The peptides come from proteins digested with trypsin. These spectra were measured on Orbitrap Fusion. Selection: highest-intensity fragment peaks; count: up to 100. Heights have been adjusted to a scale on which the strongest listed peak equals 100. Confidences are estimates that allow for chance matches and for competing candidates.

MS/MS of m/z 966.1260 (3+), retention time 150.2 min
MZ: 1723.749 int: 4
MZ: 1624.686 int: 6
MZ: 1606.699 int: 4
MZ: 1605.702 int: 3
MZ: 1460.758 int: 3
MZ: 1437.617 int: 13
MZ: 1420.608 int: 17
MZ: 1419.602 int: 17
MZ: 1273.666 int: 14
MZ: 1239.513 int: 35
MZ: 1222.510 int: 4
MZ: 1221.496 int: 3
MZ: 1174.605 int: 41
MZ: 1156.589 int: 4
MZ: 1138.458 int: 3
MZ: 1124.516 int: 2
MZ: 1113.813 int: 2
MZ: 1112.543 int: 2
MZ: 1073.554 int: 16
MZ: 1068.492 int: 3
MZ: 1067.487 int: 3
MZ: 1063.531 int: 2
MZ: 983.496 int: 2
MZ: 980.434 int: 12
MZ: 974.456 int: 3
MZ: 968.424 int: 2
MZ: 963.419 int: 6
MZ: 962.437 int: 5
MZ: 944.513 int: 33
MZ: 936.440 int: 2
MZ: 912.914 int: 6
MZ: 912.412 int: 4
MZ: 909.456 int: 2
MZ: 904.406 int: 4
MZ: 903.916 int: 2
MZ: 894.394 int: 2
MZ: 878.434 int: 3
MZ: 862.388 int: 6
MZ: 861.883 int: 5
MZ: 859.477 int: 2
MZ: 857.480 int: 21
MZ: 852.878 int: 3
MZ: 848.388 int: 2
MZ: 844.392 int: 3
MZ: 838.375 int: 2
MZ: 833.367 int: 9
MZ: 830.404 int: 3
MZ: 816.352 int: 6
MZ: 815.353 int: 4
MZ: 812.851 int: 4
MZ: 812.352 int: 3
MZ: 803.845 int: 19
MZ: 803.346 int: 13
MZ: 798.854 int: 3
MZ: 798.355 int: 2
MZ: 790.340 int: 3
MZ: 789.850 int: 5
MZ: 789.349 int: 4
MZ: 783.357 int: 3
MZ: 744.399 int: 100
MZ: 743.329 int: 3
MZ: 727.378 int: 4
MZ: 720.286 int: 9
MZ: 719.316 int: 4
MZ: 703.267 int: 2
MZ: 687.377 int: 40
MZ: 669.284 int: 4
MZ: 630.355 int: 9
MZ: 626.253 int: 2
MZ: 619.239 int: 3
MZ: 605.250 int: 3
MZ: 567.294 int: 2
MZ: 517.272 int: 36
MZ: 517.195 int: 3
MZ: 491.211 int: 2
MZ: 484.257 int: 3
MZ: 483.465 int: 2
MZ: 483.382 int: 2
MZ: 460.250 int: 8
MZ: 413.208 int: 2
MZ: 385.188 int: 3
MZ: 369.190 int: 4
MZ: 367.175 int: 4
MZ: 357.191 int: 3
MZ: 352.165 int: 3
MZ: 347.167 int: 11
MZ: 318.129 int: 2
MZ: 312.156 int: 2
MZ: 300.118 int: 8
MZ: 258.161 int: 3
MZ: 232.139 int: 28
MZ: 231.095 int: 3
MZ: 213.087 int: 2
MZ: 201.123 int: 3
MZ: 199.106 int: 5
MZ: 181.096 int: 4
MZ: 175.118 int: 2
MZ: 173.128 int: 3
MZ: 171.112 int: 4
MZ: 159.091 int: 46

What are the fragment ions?
744.399: y8 | 159.091: immonium W | 1174.605: y12 | 687.377: y7 | 517.272: y5 | 1239.513: b11 | 944.513: y10 | 232.139: y2 | 857.480: y9 | 1420.608: b13-H2O iso1 | 1419.602: b13-H2O | 1073.554: y11 | 1273.666: y13 | 1437.617: b13 | 980.434: b8 | 347.167: y3 | 833.367: b7 | 630.355: y6 | 720.286: b6 | 300.118: int(TES-H2O) | 460.250: y4 | 199.106: b2 | 815.353: b7-H2O | 181.096: b2-H2O | 171.112: a2 | 727.378: y8-NH3 | 1156.589: y12-H2O | 367.175: int(PTW-H2O) | 878.434: y17-NH3 2+ | 231.095: int(TE) | 605.250: b5 | 385.188: int(PTW) | 201.123: int(VT) | 1221.496: b11-H2O | 484.257: int(PTWV) | 173.128: int(VT-CO) | 491.211: b4 | 175.118: y1 | 213.087: int(DP) | 318.129: int(TES)

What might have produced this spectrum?
TPEYNDLFSGDPTWVTESIGGIGIDGR
Estimated probability: 99%